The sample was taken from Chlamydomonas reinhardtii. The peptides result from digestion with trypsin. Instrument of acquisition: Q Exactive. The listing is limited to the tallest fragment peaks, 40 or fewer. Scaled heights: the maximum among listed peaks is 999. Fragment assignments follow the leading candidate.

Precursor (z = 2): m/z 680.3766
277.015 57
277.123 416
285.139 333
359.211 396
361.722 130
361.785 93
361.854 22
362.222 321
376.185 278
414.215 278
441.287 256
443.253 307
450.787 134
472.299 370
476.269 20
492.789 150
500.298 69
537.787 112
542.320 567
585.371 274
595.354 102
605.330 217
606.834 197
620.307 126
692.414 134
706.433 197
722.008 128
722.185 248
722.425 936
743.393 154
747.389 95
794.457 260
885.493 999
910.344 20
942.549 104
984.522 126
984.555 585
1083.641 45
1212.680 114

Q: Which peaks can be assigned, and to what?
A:
- b2, 277.123
- y6^2, 361.722
- b3, 376.185
- int YHL, 414.215
- y7^2, 443.253
- y8^2, 492.789
- y9^2, 542.320
- y5, 585.371
- y10^2, 606.834
- b5-18, 620.307
- y6, 722.425
- y7, 885.493
- y8, 984.555
- y9, 1083.641
- y10, 1212.680

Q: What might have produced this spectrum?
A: FEVVYHLLSPR, probability 99%

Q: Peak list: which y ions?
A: y5, y6, y7, y8, y9 and y10.

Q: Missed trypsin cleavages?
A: It has none.

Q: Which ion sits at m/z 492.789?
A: m/z 492.789 is assigned as y8^2, that is, the last 8 residues (VYHLLSPR), charge 2+.

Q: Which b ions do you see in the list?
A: b2 and b3.